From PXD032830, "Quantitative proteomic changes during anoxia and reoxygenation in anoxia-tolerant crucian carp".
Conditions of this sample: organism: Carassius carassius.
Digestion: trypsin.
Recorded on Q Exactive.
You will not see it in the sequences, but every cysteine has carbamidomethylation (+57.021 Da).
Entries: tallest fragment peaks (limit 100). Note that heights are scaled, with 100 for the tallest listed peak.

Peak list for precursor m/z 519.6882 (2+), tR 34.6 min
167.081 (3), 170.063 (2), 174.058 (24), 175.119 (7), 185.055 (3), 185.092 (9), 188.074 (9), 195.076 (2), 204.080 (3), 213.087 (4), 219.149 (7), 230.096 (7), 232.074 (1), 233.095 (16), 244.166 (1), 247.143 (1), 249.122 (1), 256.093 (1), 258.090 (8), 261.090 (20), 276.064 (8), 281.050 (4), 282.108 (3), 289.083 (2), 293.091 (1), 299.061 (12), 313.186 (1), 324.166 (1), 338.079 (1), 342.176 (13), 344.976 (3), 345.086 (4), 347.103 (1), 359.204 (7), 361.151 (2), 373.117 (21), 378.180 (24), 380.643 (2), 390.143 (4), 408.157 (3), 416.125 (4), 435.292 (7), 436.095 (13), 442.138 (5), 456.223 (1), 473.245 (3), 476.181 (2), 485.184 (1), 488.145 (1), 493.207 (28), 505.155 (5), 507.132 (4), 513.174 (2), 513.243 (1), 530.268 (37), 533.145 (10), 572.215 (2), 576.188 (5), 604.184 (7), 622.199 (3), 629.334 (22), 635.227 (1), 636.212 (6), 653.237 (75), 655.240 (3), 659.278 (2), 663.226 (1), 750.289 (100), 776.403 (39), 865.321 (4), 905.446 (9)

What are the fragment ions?
b1 (174.058); int(DP-CO) (185.092); int(CA-CO) (204.080); int(DP) (213.087); int(PC-CO) (230.096); int(CA) (232.074); int(PC) (258.090); a2 (261.090); int(CD) (276.064); b2 (289.083); int(DCA) (347.103); y3-NH3 (361.151); int(DPC) (373.117); y3 (378.180); int(CDC) (436.095); y4-NH3 (476.181); int(DPCD) (488.145); y4 (493.207); int(CDCA) (507.132); int(PCDC) (533.145); int(PCDCA) (604.184); y5-H2O (635.227); y5-NH3 (636.212); y5 (653.237); y6 (750.289); y7 (865.321)

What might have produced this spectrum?
(+42.01)-MDPCDCAK, probability 0.98

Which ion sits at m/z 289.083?
That peak, m/z 289.083, is b2: the first 2 residues (MD), charge 1+.